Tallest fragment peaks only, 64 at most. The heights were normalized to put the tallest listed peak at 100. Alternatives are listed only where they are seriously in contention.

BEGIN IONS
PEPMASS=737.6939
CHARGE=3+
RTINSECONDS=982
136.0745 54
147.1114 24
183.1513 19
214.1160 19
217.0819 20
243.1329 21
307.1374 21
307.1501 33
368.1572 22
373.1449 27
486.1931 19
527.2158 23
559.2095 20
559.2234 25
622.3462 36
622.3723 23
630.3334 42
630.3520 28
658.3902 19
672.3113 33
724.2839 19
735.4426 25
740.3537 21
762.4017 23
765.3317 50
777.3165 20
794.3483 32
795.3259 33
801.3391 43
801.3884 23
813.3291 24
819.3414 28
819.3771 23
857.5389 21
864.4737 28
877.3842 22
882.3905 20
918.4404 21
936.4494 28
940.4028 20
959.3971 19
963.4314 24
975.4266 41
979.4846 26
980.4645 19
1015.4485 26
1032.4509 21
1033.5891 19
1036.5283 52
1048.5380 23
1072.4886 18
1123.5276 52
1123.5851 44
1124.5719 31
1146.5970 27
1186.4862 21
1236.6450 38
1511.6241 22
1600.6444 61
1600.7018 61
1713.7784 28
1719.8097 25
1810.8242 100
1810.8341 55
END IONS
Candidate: NPNSNPSTYLSGDELAQLYK
Probability: 0.90
Modified residues: none | Theoretical neutral mass: 2210.0491 Da | Share of listed intensity explained: 23% | Backbone bonds with an ion: 8 of 19 | Taxon: Strongyloides stercoralis | Neutral mass: 2210.060 Da
Annotated peaks: 136.07 -> imm. Y; 147.11 -> y1; 527.22 -> b5; 622.35 -> y5; 735.44 -> y6; 794.35 -> b8-H2O; 795.33 -> b8-NH3; 864.47 -> y7; 975.43 -> b9; 1036.53 -> y9; 1123.59 -> y10; 1236.65 -> y11

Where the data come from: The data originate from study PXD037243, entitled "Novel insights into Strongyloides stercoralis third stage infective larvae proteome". The analysed material came from Strongyloides stercoralis. Sample details: material: infective third-stage larvae (iL3); time: 3 days agar plate culture; extract: RapiGest SF in TEAB lysate, tryptic digest. Enzymatic digestion was performed using trypsin. The data come from TripleTOF 5600.